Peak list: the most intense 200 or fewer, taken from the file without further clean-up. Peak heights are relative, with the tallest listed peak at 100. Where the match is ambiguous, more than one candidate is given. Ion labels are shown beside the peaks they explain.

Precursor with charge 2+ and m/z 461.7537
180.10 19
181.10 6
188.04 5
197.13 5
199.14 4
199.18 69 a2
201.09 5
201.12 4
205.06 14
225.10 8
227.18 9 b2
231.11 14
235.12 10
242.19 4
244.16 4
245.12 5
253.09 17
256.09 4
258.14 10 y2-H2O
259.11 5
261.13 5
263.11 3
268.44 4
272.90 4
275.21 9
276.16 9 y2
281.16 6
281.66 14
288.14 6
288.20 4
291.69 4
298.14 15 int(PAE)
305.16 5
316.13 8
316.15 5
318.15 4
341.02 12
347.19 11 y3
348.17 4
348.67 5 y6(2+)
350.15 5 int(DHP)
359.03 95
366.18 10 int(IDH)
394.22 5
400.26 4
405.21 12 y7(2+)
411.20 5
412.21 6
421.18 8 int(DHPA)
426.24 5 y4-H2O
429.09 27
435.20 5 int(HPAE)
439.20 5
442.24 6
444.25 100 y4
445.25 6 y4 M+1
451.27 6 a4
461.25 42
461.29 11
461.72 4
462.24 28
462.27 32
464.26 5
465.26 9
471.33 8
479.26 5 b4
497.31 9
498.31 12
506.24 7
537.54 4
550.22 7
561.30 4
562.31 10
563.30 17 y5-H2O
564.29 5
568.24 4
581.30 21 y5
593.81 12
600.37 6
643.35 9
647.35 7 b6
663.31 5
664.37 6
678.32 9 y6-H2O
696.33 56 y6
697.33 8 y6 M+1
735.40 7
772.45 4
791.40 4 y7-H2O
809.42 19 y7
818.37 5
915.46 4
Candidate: LIDHPAEK (0.99)
Formula: C41H67N11O13
Mass error: +0.9 ppm
Intensity explained: 40%
Protein: Bacteriochlorophyll synthase, 34 kDa subunit (bchG, H2VFJ6)
Taxon: Chlorobaculum tepidum
Neutral mass: 921.493 Da

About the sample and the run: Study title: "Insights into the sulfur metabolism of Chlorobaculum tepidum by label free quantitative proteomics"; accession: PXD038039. Sample source (organism): Chlorobaculum tepidum TLS. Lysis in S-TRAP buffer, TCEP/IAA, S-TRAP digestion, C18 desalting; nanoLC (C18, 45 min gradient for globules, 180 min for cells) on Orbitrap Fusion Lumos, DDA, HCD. Sample conditions: material: whole cell lysate; time: 40 hours post incubation. Protein digestion was performed with trypsin. How were the ions fragmented? By HCD.